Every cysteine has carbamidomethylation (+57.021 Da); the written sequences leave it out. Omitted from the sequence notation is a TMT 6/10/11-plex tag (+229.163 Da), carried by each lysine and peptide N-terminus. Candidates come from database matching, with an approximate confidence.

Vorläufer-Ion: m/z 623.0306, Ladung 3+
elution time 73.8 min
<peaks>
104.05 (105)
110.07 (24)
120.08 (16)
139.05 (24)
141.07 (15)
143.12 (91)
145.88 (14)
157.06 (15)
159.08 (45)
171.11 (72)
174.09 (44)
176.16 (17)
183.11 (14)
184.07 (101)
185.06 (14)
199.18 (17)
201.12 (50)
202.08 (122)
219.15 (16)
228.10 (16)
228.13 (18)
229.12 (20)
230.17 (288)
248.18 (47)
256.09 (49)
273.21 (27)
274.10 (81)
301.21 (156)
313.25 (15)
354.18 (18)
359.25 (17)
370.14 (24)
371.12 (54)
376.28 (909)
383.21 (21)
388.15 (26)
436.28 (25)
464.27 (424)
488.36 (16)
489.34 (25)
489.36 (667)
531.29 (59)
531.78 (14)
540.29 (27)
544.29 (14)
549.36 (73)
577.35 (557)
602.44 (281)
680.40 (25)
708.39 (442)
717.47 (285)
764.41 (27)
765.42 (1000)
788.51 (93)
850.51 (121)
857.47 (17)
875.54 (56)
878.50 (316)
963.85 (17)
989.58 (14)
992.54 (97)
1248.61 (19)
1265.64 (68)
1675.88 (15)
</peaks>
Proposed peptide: AYLMGLNSADLLK [near certain, 99%]
Mods: only the fixed ones | Monoisotopic mass: 1866.0691 Da | Error: +0.5 ppm | Explained intensity: 92% | Bonds covered: 12 of 12 | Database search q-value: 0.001 | Precursor neutral mass: 1866.070 Da | Cleavage: one end was not made by the enzyme | Residues whose order the peaks leave open: none
Ions assigned:
* 376.28 = y1
* 489.36 = y2
* 602.44 = y3
* 717.47 = y4
* 788.51 = y5
* 875.54 = y6
* 989.58 = y7
* 301.21 = b1
* 464.27 = b2
* 577.35 = b3
* 708.39 = b4
* 765.42 = b5
* 878.50 = b6
* 992.54 = b7
* 1265.64 = b10
* 359.25 = y1-NH3
* 1248.61 = b10-NH3
* 273.21 = a1
* 436.28 = a2
* 549.36 = a3
* 680.40 = a4
* 850.51 = a6
* 141.07 = internal-SA-H2O
* 143.12 = internal-GL-CO
* 159.08 = internal-SA
* 171.11 = internal-GL
* 174.09 = internal-NS-CO
* 184.07 = internal-NS-H2O
* 201.12 = internal-DL-CO
* 202.08 = internal-NS
* 228.13 = internal-LN
* 229.12 = internal-DL
* 256.09 = internal-SAD-H2O
* 274.10 = internal-SAD
* 388.15 = internal-NSAD
* 104.05 = Imm-M
* 230.17 = intact tag

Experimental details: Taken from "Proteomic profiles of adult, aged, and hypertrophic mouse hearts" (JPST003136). The origin of the sample is Mus musculus. Left ventricles homogenized and sonicated, trypsin digested, TMT 10-plex labelled, high-pH reversed-phase fractionated; nanoLC on Easy-nLC, 120 min gradient, Q-Exactive HF DDA top 15. Experimental condition: strain: C57BL/6J; material: heart left ventricle. The proteins were cleaved with trypsin. Fragment ions were generated by HCD.